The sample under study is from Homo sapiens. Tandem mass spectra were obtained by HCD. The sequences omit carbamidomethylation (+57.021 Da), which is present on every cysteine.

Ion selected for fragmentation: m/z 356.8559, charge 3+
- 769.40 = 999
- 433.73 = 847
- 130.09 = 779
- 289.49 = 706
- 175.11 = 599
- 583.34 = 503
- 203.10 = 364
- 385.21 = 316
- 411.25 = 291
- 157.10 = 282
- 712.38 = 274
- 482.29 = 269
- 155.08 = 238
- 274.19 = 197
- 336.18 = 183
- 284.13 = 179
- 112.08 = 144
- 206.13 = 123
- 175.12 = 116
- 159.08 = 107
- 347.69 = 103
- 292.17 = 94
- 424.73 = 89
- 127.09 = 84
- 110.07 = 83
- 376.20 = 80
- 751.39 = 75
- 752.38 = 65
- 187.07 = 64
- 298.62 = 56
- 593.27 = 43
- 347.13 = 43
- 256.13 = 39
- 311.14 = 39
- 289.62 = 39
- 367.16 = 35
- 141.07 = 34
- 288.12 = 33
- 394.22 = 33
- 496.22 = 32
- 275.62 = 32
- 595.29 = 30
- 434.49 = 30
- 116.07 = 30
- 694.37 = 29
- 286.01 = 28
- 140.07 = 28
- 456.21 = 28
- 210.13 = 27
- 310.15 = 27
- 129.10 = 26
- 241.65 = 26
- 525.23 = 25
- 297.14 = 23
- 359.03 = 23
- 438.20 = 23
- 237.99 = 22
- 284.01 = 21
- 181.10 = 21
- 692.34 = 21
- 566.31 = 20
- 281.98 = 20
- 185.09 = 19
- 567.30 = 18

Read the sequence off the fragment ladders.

The precursor at m/z 356.8559 with charge 3+ has a neutral mass of 1067.546 Da.

y series, read from the C-terminus, starting from water plus a proton (19.018):
y1 175.12: +156.10 = R
y2 274.19: +99.07 = V
y3 411.25: +137.06 = H
y4 482.29: +71.04 = A
y5 583.34: +101.05 = T
y6 712.38: +129.04 = E
y7 769.40: +57.02 = G
Intact peptide (MH+) less the final y ion: 299.15 = a gap that could be L/I + W

Putting the steps together: <299.15>GETAHVR. This is not a full sequence.

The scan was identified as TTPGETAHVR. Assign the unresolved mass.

TTP weighs 299.148, for the gap of 299.15.
Peptide mass: 1067.536 Da (calculated).

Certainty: almost certain, 99%
Matched peaks: 110.07 immonium H; 127.09 int. PG-CO; 155.08 int. PG; 159.08 int. GE-CO; 175.11 a2; 175.12 y1; 185.09 b2-H2O; 187.07 int. GE; 203.10 b2; 206.13 y3++; 241.65 y4++; 256.13 int. TPG; 274.19 y2; 284.13 int. PGE; 288.12 int. GET; 289.49 y8+++; 292.17 y5++; 310.15 int. TAH; 347.69 y6-H2O++; 376.20 y7-H2O++; 385.21 y7++; 394.22 y3-NH3; 411.25 y3; 424.73 y8-H2O++; 433.73 y8++; 456.21 int. PGETA; 482.29 y4; 566.31 y5-NH3; 583.34 y5; 694.37 y6-H2O; 712.38 y6; 751.39 y7-H2O; 752.38 y7-NH3; 769.40 y7